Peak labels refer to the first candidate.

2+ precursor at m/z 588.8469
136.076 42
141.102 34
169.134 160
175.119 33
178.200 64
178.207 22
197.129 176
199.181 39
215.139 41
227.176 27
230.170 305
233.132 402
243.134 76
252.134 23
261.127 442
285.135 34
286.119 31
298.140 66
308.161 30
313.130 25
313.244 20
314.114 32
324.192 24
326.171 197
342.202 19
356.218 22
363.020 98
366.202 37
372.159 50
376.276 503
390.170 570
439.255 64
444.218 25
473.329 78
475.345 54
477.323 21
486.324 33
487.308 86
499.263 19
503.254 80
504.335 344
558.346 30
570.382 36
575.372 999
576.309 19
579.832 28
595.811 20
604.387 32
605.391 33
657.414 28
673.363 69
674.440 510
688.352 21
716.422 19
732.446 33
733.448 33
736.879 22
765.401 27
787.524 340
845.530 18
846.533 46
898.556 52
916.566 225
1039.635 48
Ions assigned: y1 376.276; y2 504.335; y3 575.372; y4 674.440; y5 787.524; y6 916.566; b2 261.127; b3 390.170; b4 503.254; b6 673.363; y2-H2O 486.324; y2-NH3 487.308; y3-NH3 558.346; y4-NH3 657.414; y6-H2O 898.556; b2-CH4SO 197.129; b3-CH4SO 326.171; b3-H2O 372.159; b4-CH4SO 439.255; a2 233.132; internal-LE-CO 215.139; internal-LE 243.134; internal-ELV-H2O 324.192; internal-ELV 342.202; internal-LEL 356.218; intact tag 230.170
Sequence: M(ox)LELVAQK(tmt) (99%)
PTMs: oxidation on M1 and a TMT 6/10/11-plex tag on K8 | Formula: C49[13C]4H94N11[15N]O15S | Calculated monoisotopic mass: 1175.6787 Da | Cleavages seen: 6 of 7 | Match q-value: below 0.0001 | Source protein: UBX domain-containing protein 1 (Ubxn1, Q922Y1) | Residues: 98-105 | Residues the ladder does not order: M1-L2

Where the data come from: In terms of species, the sample is from Mus musculus. Recorded for this sample: run type: fraction series; material: liver; genotype: Hlcs floxed; time: 24 h fasted; tmt mix: eGFP-injected control and iCre-injected Hlcs liver knockout; fraction: 16. Enzymatic digestion was performed using trypsin. Note that the data were acquired on Orbitrap Fusion Lumos with HCD fragmentation.